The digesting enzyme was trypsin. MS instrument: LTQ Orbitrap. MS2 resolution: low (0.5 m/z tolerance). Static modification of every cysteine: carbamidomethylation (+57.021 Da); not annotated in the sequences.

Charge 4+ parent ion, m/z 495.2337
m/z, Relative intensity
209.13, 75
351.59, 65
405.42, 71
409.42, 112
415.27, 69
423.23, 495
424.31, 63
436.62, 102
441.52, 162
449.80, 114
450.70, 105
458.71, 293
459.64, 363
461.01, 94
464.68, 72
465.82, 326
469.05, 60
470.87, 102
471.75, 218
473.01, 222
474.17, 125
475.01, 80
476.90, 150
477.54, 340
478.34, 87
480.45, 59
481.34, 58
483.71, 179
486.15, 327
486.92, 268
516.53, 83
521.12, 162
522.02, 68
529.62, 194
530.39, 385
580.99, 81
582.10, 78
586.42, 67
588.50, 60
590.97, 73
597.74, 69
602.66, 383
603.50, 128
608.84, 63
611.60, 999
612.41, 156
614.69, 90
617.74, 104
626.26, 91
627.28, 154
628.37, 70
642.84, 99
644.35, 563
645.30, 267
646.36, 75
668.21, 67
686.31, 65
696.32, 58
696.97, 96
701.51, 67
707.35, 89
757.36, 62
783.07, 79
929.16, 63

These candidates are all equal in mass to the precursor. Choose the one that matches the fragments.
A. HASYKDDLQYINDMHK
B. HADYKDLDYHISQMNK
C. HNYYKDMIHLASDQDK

Choice A (HASYKDDLQYINDMHK).

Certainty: 99%
Matched peaks:
209.13	b(2)
409.42	b(7)^2
415.27	y(3)
461.01	y(7)^2
465.82	b(8)^2
530.39	y(4)
602.66	b(10)-18^2
611.60	b(10)^2 or b(15)^3
614.69	y(15)^3
627.28	y(5)-17
628.37	y(5)-17 isotope
644.35	y(5)
645.30	y(5) isotope
668.21	b(11)^2
696.32	y(11)^2
757.36	y(6)